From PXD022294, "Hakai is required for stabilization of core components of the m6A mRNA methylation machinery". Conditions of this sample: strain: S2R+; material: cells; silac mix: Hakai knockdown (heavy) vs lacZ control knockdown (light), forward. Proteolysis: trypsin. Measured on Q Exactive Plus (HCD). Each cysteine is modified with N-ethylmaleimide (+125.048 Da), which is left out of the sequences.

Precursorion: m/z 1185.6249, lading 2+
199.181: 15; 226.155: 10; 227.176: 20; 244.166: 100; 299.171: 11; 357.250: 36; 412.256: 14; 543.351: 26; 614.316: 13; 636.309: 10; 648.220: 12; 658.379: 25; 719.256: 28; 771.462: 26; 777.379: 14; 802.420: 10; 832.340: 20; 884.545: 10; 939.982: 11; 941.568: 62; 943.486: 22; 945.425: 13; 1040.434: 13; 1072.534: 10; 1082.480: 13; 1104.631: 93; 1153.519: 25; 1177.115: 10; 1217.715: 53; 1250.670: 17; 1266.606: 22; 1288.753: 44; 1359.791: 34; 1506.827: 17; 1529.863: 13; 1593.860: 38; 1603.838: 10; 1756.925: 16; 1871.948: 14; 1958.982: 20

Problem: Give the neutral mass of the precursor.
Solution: It comes to 2369.235 Da, via (m/z − 1.00728) × 2.

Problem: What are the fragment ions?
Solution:
244.166 y2
357.250 y3
543.351 y5
658.379 y6
771.462 y7
884.545 y8
941.568 y9
1104.631 y10
1217.715 y11
1288.753 y12
1359.791 y13
1506.827 y14
1593.860 y15
1756.925 y16
1871.948 y17
1958.982 y18
1072.534 y20^2+
227.176 b2
412.256 b4
614.316 b6
777.379 b7
1082.480 b10
1153.519 b11
1266.606 b12
226.155 y2-H2O
1529.863 y15-CH4SO
199.181 a2
1177.115 p-NH3^2+
299.171 int. LGQ

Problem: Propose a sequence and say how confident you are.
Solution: ILGQSDYSM[Oxidation]AAIYGLIDSVLPK (near certain)

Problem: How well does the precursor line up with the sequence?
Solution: theoretical_mz=1185.6167; error=+6.9 ppm.

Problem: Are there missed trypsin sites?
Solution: None.

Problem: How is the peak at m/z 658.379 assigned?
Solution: The identity of the m/z 658.379 peak is y6: the last 6 residues (DSVLPK), charge 1+.